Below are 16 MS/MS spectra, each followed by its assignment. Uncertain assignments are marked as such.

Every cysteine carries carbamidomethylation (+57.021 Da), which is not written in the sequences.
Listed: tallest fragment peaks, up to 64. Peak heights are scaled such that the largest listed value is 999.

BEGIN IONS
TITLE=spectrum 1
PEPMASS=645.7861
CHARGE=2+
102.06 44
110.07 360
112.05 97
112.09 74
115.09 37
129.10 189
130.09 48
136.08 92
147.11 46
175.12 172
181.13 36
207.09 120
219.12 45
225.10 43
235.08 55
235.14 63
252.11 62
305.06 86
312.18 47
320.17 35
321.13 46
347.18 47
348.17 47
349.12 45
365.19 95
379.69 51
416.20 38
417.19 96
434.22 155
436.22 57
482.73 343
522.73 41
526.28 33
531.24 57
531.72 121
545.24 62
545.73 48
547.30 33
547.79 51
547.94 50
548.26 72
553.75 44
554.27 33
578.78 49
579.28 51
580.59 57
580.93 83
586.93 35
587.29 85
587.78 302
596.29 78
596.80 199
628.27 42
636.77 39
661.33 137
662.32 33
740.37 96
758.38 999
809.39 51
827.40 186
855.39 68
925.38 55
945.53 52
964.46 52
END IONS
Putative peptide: unidentified

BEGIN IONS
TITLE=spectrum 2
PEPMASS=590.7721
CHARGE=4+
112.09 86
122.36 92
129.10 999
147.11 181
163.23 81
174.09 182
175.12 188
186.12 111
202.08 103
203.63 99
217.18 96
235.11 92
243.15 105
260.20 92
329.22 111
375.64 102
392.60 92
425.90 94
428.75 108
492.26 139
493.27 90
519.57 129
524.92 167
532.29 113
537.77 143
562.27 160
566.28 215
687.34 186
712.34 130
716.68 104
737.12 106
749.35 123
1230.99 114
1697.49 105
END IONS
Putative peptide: no confident match

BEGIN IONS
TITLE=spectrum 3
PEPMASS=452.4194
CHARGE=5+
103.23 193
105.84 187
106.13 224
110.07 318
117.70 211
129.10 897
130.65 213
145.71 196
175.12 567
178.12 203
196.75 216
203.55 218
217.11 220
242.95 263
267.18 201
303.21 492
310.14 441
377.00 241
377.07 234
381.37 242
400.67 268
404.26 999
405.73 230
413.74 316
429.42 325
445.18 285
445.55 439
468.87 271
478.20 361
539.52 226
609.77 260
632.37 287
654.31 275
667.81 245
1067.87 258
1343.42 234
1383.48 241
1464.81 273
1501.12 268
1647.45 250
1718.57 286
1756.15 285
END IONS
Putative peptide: unknown

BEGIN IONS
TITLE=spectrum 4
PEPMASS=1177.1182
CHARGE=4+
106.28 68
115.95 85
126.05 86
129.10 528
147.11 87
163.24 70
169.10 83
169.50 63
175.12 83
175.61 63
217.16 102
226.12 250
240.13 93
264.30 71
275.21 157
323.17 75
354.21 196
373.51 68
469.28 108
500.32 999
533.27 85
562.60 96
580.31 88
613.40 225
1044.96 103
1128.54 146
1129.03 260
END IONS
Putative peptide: unknown

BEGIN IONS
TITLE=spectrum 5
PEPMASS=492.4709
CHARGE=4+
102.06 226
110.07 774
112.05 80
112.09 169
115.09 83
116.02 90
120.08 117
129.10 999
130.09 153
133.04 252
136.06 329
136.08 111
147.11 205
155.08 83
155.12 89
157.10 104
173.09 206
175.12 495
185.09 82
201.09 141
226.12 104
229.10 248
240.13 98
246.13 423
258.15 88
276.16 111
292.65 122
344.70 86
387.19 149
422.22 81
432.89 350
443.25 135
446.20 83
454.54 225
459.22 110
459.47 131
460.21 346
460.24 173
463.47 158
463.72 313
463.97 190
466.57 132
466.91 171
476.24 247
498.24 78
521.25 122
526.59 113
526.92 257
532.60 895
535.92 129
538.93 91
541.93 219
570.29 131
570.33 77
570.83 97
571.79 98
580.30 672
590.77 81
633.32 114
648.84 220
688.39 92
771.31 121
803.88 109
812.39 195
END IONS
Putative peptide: unknown

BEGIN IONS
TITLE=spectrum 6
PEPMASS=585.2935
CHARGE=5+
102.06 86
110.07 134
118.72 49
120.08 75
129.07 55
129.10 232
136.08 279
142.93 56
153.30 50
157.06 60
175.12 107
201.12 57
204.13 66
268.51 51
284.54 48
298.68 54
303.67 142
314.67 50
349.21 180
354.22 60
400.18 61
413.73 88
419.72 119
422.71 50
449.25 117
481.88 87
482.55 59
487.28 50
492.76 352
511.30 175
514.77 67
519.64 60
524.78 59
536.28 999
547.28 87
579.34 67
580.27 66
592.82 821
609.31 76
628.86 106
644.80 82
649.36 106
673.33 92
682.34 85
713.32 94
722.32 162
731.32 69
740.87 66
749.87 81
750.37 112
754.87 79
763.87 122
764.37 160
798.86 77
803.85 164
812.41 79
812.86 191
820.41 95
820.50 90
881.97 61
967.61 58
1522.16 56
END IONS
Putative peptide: unassigned

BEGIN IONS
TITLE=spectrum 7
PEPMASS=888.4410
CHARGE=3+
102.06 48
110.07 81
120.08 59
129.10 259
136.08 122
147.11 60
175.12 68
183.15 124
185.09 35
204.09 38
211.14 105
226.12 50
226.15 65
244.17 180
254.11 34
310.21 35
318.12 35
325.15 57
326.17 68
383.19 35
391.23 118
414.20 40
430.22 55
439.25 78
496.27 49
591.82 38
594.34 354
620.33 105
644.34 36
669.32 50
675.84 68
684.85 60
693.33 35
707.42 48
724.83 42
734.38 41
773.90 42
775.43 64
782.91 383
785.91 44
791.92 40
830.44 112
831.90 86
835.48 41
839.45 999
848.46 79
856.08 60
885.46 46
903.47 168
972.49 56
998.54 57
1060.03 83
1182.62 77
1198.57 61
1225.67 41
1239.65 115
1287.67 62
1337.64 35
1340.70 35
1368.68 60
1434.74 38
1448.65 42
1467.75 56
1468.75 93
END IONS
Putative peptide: no peptide assigned

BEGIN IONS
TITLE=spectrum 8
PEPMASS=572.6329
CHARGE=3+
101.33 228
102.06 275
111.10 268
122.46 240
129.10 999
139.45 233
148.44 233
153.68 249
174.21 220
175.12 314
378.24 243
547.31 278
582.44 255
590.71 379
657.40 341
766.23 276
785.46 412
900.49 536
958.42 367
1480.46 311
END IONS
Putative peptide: no peptide assigned

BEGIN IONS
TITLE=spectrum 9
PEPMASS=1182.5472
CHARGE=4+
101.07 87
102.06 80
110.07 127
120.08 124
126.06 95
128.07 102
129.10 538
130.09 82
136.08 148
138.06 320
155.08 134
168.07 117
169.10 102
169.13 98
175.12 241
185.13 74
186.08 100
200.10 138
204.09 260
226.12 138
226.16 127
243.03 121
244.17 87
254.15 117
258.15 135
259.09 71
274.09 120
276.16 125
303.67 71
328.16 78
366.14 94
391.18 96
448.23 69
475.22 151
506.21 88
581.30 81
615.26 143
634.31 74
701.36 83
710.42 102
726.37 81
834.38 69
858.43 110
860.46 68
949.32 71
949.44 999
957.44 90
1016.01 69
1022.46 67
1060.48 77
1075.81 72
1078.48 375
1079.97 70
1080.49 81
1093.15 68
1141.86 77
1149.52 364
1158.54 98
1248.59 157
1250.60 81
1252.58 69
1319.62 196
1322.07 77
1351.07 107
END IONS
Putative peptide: unassigned

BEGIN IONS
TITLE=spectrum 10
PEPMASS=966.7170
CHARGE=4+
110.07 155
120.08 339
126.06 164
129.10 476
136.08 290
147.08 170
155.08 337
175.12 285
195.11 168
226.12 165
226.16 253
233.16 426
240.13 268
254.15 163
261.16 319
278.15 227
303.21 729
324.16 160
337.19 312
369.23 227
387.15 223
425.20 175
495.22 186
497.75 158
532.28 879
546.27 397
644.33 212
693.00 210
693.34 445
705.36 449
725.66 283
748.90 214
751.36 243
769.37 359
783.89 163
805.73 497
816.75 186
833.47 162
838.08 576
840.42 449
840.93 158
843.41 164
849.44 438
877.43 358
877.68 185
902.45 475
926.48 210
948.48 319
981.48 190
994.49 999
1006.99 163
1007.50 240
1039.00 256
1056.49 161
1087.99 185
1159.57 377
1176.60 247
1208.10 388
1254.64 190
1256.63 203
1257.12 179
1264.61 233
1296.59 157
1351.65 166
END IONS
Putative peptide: none found

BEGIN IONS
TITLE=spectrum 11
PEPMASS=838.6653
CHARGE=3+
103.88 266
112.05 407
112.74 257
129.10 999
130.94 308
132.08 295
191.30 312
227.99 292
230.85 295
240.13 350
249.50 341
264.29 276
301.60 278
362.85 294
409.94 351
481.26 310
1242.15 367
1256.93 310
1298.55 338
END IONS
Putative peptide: not identified

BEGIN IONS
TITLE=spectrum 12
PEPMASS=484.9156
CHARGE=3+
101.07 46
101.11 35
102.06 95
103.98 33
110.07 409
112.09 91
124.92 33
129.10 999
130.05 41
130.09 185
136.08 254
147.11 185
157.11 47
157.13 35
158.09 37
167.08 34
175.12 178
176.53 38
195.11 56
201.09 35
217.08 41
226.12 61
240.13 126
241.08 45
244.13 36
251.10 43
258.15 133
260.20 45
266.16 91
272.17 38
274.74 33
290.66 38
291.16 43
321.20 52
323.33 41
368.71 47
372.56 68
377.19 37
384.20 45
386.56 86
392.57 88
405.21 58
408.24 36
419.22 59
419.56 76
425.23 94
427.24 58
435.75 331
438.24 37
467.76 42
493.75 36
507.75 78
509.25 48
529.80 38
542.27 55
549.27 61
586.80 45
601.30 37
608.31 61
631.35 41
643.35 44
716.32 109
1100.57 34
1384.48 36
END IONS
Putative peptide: none found

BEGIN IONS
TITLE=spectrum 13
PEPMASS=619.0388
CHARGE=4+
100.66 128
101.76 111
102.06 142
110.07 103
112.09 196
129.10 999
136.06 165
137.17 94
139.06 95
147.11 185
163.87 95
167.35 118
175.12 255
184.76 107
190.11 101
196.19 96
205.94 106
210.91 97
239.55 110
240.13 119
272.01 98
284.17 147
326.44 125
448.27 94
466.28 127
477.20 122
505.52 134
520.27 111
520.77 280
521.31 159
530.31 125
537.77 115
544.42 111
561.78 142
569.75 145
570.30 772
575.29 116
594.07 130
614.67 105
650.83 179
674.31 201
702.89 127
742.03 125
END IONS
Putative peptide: no confident match

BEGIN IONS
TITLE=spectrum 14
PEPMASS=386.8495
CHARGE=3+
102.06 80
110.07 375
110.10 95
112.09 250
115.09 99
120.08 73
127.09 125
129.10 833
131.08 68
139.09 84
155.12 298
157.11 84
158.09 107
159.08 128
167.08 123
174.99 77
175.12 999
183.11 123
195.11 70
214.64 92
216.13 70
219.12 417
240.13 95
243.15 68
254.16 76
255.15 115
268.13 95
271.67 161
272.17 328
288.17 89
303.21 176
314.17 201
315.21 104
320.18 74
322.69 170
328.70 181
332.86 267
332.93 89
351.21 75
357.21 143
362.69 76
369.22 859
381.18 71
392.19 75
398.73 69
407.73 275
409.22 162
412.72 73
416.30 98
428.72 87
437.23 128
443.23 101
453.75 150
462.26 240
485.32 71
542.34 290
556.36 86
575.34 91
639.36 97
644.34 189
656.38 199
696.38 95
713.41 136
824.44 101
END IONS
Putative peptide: M[+15.9949]VTGNGS[+79.9663]LKR [99%]
Elemental formula: C43H80N15O18PS
Taxon: Homo sapiens
Fragment ions: 112.09: imm. R-NH3, 157.11: y_1-H2O, 158.09: y_1-NH3, 175.12: y_1, 183.11: b_2-CH4SO, 219.12: a_2, 271.67: y_5-H3PO4++, 303.21: y_2, 328.70: y_6-H3PO4++, 357.21: y_7-H3PO4++, 381.18: parent-NH3+++, 407.73: y_8-H3PO4++, 416.30: y_3, 485.32: y_4-H3PO4, 542.34: y_5-H3PO4, 656.38: y_6-H3PO4, 713.41: y_7-H3PO4

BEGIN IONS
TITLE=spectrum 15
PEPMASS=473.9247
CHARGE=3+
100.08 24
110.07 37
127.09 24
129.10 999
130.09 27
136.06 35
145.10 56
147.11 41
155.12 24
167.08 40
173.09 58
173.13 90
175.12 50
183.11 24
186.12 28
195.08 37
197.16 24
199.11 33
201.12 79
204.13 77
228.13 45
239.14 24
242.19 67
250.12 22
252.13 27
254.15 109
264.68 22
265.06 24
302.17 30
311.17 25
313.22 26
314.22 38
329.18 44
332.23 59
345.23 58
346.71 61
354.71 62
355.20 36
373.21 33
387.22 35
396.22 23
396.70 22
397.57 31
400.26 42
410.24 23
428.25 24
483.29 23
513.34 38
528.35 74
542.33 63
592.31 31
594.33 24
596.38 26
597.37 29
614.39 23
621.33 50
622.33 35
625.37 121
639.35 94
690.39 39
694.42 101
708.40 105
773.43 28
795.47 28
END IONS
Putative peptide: no confident match

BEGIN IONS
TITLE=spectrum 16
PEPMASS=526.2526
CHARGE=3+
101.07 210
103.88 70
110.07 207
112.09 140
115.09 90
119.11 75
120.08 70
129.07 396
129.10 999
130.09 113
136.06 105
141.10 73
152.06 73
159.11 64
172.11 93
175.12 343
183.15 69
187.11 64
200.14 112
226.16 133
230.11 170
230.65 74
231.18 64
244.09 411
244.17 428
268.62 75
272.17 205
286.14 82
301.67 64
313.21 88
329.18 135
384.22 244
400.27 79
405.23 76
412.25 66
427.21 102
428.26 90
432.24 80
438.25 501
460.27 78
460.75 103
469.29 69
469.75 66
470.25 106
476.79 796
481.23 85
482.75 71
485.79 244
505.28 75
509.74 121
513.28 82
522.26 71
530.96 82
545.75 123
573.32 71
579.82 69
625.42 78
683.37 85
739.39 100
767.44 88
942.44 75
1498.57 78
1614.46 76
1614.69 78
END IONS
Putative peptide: not identified

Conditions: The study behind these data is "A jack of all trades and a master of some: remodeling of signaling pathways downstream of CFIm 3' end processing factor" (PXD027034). The material is from Homo sapiens. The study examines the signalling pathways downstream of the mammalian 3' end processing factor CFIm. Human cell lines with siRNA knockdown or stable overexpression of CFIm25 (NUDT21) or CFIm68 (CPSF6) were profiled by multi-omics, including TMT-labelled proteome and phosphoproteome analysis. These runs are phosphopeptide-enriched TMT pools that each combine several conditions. MS instrument: Q Exactive HF.